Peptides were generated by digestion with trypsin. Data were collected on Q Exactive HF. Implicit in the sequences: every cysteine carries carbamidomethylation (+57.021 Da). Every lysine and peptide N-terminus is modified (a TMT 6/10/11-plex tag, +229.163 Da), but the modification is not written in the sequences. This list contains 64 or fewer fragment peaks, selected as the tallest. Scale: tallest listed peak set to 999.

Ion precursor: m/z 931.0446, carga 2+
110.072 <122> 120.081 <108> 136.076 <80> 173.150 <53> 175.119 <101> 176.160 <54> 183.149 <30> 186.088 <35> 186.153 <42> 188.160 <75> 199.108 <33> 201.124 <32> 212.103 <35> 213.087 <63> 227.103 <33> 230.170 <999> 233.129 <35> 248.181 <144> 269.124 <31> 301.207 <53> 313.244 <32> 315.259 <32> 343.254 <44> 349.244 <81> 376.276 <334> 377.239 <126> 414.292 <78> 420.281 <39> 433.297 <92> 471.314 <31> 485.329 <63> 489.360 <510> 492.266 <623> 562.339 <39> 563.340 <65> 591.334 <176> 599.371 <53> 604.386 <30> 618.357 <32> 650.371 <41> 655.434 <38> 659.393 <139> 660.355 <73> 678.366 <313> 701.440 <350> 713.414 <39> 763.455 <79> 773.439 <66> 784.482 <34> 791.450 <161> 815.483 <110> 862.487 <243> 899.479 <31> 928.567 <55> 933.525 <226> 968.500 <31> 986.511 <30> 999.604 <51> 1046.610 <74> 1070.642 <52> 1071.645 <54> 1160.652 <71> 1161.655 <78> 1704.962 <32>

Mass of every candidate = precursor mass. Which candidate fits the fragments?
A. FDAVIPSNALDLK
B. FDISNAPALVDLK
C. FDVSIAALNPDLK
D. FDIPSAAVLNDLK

FDVSIAALNPDLK, labeled C. Tally of matched b and y ions: 5 for A, 5 for B, 17 for C and 5 for D.

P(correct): 0.99
Peak identities: 120.08 (immonium F); 201.12 (int SI); 212.10 (int NP); 213.09 (int PD); 230.17 (tag ion); 349.24 (a1); 376.28 (y1); 377.24 (b1); 489.36 (y2); 492.27 (b2); 563.34 (a3); 591.33 (b3); 604.39 (y3); 650.37 (a4); 660.36 (b4-H2O); 678.37 (b4); 701.44 (y4); 763.46 (a5); 773.44 (b5-H2O); 791.45 (b5); 815.48 (y5); 862.49 (b6); 928.57 (y6); 933.53 (b7); 999.60 (y7); 1046.61 (b8); 1070.64 (y8); 1071.65 (y8 isotope); 1160.65 (b9); 1161.66 (b9 isotope)
Further peaks fit a co-eluting peptide: ALANNADSLVNGAANAVYSKFPYTTSTPGNNFASTPEGK, charge 5, m/z 930.28; its peaks: 414.29 (b2); 433.30 (y2); 485.33 (b3); 562.34 (y3); 599.37 (b4); 659.39 (y4); 713.41 (b5); 899.48 (b7); 986.51 (b8)